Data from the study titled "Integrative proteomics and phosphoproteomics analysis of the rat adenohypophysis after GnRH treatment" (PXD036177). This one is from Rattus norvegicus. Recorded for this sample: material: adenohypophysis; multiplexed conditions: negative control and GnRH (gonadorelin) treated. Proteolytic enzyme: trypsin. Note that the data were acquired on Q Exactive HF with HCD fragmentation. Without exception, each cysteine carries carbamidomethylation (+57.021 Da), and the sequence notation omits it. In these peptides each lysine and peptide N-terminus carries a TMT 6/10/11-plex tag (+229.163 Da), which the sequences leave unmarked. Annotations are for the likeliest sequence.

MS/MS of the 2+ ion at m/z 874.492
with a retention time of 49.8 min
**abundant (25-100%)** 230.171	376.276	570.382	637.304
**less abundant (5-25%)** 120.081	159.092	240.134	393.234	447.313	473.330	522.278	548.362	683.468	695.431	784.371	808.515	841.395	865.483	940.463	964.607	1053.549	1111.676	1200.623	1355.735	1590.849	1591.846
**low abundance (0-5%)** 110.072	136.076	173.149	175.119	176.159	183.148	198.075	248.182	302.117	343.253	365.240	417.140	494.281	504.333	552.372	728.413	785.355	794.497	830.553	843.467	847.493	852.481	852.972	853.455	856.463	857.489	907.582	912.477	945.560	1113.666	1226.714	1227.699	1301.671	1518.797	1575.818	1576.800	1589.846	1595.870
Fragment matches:
  376.276 y1
  447.313 y2
  548.362 y3
  695.431 y4
  808.515 y5
  907.582 y6
  964.607 y7
  1111.676 y8
  1226.714 y9
  1355.735 y10
  393.234 b1
  522.278 b2
  637.304 b3
  784.371 b4
  841.395 b5
  940.463 b6
  1053.549 b7
  1200.623 b8
  1301.671 b9
  365.240 a1
  494.281 a2
  865.483 prec-H2O²⁺
  120.081 immonium F
  136.076 immonium Y
  230.171 tag ion
Candidate: YEDFGVLFTAK (confidence 0.99)
PTMs: only the fixed ones | Molecular formula: C78[13C]8H128N14[15N]2O22 | Theoretical neutral mass: 1746.9598 Da | Intensity explained: 55% | Neutral mass: 1746.969 Da | Residues whose order the peaks leave open: none